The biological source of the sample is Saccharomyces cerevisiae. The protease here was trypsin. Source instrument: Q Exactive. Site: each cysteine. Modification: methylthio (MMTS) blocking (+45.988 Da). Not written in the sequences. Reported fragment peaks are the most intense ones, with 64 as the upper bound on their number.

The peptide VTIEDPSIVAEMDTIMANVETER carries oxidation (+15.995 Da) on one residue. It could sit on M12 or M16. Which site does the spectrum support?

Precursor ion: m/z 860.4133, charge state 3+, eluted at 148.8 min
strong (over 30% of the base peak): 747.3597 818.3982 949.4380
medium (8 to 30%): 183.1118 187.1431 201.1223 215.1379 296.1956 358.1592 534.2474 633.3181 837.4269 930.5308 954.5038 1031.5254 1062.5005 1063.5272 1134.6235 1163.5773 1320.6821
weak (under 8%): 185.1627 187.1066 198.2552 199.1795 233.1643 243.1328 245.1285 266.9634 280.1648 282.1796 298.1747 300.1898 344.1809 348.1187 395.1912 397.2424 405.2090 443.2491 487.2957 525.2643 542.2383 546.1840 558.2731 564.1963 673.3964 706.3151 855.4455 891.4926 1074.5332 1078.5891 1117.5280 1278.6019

Site assignment: M12 (VTIEDPSIVAEM[Oxidation]DTIMANVETER). The site that agrees with y8+ at 949.4380, y10+ at 1163.5773 and y11+ at 1278.6019 is M12 and not M16.

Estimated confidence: 0.99
Interpreted peaks: y3+ +TER (405.2090), y4+ +E (534.2474), y5+ +V (633.3181), y6+ +N (747.3597), y7+ +A (818.3982), y8+ +M (949.4380), y10+ +TI (1163.5773), y11+ +D (1278.6019), b2+ +VT (201.1223), b4+ +IE (443.2491), b5+ +D (558.2731), b8+ +PSI (855.4455), b9+ +V (954.5038), b2-H2O+ (183.1118), b3-H2O+ (296.1956), b8-H2O+ (837.4269), internal TI-CO (187.1431), internal TI (215.1379), internal IE (243.1328), internal PSI-H2O (280.1648), internal SIV-H2O (282.1796), internal PSI (298.1747), internal SIV (300.1898), internal TIE (344.1809), internal AEM[Oxidation] (348.1187), internal IED (358.1592), internal PSIV (397.2424)